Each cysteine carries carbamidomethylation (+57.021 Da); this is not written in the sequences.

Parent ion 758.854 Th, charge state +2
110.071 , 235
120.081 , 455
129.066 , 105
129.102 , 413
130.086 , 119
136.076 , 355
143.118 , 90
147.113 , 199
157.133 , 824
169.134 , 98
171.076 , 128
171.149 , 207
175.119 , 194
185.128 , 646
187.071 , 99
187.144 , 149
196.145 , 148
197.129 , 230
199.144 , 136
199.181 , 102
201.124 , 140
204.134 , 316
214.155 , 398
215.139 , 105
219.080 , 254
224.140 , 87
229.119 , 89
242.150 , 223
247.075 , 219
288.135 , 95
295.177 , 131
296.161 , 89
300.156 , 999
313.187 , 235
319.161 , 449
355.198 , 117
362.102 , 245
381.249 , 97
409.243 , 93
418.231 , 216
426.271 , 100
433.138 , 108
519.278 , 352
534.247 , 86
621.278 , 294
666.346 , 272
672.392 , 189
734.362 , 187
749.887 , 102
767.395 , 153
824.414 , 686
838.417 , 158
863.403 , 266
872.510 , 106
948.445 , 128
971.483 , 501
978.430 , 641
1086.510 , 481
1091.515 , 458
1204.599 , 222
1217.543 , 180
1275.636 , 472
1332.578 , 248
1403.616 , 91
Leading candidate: LADMDFGTFTVDGK
Assignment confidence: almost certain, 99%
Formula: C67H101N15O23S
Calculated mass: 1515.6915 Da
Share of listed intensity explained: 54%
Backbone bonds with an ion: 13 of 13
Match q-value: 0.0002
Precursor neutral mass: 1515.693 Da
Order not shown by the fragments: none
Fragment assignments:
110.071 , 235 = none
120.081 , 455 = immonium F
129.066 , 105 = none
129.102 , 413 = y1-18
130.086 , 119 = y1-17
136.076 , 355 = none
143.118 , 90 = none
147.113 , 199 = y1
157.133 , 824 = a2
169.134 , 98 = none
171.076 , 128 = none
171.149 , 207 = none
175.119 , 194 = none
185.128 , 646 = b2
187.071 , 99 = int(AD)
187.144 , 149 = none
196.145 , 148 = none
197.129 , 230 = none
199.144 , 136 = none
199.181 , 102 = none
201.124 , 140 = int(TV)
204.134 , 316 = y2
214.155 , 398 = none
215.139 , 105 = none
219.080 , 254 = int(DM-28)
224.140 , 87 = none
229.119 , 89 = none
242.150 , 223 = none
247.075 , 219 = int(DM)
288.135 , 95 = none
295.177 , 131 = none
296.161 , 89 = none
300.156 , 999 = b3
313.187 , 235 = none
319.161 , 449 = y3
355.198 , 117 = none
362.102 , 245 = int(DMD)
381.249 , 97 = none
409.243 , 93 = none
418.231 , 216 = y4
426.271 , 100 = none
433.138 , 108 = int(ADMD)
519.278 , 352 = y5
534.247 , 86 = none
621.278 , 294 = none
666.346 , 272 = y6
672.392 , 189 = none
734.362 , 187 = none
749.887 , 102 = none
767.395 , 153 = y7
824.414 , 686 = y8
838.417 , 158 = none
863.403 , 266 = none
872.510 , 106 = none
948.445 , 128 = none
971.483 , 501 = y9
978.430 , 641 = none
1086.510 , 481 = y10
1091.515 , 458 = none
1204.599 , 222 = none
1217.543 , 180 = y11
1275.636 , 472 = none
1332.578 , 248 = y12
1403.616 , 91 = y13
Probable co-eluting peptide: QIALIDEISGGNMR (2+), giving y1 175.119, b2 242.150, b3 313.187, b4 426.271, y5 534.247, y6 621.278, y7 734.362, y8 863.403, y9 978.430, y10 1091.515, y11 1204.599, y12 1275.636

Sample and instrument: The digest was prepared with trypsin. Acquisition details: instrument Orbitrap Exploris 480, fragmentation HCD.